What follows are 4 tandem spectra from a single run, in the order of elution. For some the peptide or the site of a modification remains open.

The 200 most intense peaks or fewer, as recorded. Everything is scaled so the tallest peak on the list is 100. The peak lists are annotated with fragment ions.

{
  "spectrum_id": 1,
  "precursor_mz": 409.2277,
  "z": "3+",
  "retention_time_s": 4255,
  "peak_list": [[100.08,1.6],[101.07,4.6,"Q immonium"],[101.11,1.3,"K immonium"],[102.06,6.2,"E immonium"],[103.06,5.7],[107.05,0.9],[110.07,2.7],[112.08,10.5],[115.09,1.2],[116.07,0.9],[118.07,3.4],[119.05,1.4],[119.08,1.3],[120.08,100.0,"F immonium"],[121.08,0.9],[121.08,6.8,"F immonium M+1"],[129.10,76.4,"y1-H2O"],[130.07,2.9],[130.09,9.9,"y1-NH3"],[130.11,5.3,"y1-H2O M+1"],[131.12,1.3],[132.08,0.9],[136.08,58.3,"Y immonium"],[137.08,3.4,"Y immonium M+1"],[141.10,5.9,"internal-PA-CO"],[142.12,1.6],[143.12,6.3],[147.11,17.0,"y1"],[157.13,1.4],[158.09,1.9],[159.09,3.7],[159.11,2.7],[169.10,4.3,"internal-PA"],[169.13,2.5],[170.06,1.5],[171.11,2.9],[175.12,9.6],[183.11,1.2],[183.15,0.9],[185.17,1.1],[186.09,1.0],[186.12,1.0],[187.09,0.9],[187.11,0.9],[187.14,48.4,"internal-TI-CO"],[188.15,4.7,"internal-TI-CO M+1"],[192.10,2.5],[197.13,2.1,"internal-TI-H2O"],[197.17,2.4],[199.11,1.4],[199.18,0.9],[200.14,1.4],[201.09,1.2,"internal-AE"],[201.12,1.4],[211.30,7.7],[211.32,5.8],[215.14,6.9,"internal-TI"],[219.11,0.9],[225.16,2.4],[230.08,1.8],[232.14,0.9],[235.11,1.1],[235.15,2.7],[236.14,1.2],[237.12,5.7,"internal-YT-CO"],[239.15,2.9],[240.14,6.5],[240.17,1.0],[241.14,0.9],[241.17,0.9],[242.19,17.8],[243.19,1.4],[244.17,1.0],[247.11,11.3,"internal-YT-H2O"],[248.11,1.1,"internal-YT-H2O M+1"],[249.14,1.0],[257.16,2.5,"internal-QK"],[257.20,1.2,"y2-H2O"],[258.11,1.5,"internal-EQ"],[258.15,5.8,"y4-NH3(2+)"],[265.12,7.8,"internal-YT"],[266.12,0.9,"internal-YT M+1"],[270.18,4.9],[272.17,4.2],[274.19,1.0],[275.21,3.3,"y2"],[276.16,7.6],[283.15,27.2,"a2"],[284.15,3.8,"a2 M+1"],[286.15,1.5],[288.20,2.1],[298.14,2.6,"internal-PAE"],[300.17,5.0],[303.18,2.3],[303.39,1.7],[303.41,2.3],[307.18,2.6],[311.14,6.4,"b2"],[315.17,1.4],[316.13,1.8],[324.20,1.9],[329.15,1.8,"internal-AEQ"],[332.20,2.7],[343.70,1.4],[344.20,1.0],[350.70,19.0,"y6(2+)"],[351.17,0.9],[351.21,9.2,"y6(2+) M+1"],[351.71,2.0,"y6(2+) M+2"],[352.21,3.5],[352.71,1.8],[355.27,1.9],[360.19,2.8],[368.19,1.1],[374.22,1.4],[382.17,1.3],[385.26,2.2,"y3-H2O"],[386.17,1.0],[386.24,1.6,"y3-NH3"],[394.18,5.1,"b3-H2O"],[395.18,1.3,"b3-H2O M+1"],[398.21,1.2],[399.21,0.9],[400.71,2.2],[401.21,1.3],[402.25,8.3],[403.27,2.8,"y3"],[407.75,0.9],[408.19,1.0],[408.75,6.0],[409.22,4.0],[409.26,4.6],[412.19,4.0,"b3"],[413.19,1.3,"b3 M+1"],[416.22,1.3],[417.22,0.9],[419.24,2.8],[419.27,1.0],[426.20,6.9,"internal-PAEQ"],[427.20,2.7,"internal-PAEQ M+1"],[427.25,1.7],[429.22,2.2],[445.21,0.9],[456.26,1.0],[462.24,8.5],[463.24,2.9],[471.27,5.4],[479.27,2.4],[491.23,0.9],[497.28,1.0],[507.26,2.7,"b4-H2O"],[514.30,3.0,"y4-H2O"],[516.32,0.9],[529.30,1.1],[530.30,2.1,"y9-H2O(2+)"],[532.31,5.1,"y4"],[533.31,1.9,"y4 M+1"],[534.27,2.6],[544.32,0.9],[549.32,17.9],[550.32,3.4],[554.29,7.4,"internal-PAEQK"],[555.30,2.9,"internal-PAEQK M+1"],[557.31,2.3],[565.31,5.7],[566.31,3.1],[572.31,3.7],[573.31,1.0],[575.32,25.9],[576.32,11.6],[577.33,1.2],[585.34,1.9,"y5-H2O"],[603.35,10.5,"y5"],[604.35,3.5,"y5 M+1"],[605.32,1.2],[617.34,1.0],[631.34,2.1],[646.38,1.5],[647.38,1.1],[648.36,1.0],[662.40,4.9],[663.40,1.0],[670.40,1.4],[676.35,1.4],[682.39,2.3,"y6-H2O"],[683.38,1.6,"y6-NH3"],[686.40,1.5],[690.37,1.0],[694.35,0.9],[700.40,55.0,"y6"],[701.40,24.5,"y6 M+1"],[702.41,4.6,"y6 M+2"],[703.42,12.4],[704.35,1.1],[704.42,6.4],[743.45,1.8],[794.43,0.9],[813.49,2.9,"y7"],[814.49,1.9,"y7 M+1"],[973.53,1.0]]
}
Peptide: FYTIPAEQKK via the M+1 peak, probability 99%
Share of listed intensity explained: 62%; Bonds covered: 8 of 9; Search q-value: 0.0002; Source protein: Small ribosomal subunit protein mS29 (mRpS29, Q9W253)

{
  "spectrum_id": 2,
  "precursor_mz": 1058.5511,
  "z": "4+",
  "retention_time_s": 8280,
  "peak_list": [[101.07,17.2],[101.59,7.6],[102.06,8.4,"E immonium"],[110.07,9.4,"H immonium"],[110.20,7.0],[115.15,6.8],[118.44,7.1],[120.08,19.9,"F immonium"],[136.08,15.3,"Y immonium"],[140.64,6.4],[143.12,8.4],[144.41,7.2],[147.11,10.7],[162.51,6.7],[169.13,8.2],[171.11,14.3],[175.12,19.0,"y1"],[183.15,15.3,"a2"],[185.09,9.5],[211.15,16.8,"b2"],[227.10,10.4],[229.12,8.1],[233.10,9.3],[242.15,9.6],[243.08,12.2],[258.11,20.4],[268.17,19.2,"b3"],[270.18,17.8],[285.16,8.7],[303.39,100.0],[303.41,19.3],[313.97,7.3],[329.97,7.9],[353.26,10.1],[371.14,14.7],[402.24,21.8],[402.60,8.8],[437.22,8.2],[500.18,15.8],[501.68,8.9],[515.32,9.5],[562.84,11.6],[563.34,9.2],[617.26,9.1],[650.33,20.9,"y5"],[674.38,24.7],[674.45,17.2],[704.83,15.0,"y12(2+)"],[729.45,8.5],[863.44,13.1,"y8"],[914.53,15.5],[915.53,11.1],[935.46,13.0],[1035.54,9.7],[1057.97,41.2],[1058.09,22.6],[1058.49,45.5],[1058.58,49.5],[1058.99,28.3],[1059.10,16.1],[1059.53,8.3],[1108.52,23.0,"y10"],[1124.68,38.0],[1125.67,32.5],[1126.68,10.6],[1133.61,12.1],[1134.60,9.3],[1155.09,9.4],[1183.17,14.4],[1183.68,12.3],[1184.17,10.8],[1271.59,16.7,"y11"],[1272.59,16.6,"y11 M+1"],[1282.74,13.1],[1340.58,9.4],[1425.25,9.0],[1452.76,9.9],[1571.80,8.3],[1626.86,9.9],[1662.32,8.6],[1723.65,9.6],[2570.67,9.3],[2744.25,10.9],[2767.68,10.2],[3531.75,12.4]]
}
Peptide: LPGISETAM[Oxidation]IFAGVDVTREPIPVLPTVHYNMGGVPTNYR via the M+3 peak, probability 60%

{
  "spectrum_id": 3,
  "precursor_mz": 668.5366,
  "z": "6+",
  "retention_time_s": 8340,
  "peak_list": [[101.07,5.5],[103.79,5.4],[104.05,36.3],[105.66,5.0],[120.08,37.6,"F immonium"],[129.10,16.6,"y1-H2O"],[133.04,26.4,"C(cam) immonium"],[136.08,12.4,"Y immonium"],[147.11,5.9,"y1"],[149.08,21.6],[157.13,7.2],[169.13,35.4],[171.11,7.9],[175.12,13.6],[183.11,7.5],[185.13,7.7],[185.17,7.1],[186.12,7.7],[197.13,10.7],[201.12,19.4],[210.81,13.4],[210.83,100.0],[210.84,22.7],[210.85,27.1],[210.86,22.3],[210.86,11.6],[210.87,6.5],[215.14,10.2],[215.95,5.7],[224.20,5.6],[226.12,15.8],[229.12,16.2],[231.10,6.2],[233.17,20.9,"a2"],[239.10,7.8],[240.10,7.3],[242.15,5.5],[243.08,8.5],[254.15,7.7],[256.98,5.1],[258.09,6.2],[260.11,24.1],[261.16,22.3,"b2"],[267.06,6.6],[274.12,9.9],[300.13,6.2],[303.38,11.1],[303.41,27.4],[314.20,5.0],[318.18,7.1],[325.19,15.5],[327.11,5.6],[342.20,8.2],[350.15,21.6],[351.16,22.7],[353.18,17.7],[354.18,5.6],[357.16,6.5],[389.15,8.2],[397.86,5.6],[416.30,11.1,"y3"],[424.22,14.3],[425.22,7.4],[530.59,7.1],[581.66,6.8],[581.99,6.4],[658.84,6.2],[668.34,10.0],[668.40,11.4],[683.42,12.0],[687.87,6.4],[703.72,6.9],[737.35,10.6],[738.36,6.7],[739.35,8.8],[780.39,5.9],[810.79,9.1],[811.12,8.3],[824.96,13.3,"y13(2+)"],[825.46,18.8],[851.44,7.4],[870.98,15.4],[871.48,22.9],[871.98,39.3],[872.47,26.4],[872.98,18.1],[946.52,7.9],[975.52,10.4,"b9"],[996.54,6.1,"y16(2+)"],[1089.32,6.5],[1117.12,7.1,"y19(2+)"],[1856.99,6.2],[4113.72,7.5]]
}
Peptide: LFLTELSGNVIDLC[Carbamidomethyl]PVGALTNKPYSFVARPWEIRK via the M+2 peak, probability 60%

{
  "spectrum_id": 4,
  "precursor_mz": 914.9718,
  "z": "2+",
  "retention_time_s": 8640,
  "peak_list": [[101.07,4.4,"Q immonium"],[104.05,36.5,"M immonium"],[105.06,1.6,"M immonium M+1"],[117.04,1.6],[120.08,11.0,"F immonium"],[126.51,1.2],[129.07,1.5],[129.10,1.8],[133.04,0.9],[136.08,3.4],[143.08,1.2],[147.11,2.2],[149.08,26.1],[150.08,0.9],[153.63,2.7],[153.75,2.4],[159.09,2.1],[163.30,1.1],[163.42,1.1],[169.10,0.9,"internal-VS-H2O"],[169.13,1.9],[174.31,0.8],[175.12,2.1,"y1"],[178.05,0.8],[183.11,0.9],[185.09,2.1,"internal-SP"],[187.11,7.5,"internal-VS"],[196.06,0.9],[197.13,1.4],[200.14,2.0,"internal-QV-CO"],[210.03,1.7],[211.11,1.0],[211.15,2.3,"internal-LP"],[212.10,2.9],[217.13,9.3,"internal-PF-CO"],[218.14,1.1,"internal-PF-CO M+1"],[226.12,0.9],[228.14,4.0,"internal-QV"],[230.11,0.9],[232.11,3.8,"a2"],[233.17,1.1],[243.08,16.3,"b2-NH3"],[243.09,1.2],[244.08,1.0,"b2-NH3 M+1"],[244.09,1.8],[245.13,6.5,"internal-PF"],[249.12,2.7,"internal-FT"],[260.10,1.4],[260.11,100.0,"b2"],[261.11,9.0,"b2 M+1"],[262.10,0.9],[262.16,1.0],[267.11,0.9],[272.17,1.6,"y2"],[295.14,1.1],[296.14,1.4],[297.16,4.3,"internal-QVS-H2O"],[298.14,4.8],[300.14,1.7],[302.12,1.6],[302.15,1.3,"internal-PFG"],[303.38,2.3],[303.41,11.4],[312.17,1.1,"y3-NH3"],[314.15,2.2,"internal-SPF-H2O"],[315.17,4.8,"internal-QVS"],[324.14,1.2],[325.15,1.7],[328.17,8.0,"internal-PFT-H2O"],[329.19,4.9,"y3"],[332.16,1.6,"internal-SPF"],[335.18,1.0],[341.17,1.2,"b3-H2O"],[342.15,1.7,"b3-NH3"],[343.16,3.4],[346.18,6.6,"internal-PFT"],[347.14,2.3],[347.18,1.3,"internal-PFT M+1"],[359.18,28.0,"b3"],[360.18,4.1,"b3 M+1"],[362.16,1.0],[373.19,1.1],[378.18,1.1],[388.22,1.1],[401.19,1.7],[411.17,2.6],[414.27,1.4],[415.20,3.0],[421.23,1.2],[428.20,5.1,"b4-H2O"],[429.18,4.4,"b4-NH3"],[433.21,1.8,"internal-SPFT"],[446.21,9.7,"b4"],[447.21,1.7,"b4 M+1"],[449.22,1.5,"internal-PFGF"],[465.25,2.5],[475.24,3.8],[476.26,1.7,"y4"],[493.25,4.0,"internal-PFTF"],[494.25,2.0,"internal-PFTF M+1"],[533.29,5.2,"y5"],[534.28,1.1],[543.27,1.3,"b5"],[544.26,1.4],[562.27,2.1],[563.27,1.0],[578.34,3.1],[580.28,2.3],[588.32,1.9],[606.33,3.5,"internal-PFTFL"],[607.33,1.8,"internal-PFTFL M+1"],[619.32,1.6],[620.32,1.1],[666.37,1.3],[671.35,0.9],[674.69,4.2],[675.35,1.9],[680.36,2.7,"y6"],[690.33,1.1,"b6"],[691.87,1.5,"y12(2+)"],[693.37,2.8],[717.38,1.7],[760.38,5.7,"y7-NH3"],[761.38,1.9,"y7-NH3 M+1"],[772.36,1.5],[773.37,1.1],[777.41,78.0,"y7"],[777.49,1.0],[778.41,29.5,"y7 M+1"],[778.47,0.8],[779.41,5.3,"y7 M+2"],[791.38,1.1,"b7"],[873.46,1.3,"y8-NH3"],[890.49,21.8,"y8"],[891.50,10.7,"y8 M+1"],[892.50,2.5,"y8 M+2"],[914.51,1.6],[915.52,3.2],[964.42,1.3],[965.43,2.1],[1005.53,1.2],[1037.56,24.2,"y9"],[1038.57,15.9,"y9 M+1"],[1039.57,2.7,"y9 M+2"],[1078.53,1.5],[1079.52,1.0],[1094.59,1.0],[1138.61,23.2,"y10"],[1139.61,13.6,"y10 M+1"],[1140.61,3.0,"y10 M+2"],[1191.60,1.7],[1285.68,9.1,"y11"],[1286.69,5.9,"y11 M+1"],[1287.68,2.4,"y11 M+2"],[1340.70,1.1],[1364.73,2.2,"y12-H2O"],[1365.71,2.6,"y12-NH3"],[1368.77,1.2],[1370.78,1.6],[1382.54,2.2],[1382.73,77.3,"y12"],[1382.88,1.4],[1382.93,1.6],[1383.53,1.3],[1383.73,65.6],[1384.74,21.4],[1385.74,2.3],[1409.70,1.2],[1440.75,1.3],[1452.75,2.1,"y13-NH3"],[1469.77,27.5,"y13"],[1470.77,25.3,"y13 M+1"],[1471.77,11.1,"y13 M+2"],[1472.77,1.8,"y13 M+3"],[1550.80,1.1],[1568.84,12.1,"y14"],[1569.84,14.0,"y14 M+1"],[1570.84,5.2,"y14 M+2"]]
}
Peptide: MQVSPFTFLPFGFGPR via the M+1 peak, probability 99%
Share of listed intensity explained: 74%; Bonds covered: 14 of 15; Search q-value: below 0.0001

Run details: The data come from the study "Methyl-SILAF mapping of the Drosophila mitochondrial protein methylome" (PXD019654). Organism of origin: Drosophila melanogaster. The peptides result from digestion with trypsin. Fragmentation method: HCD.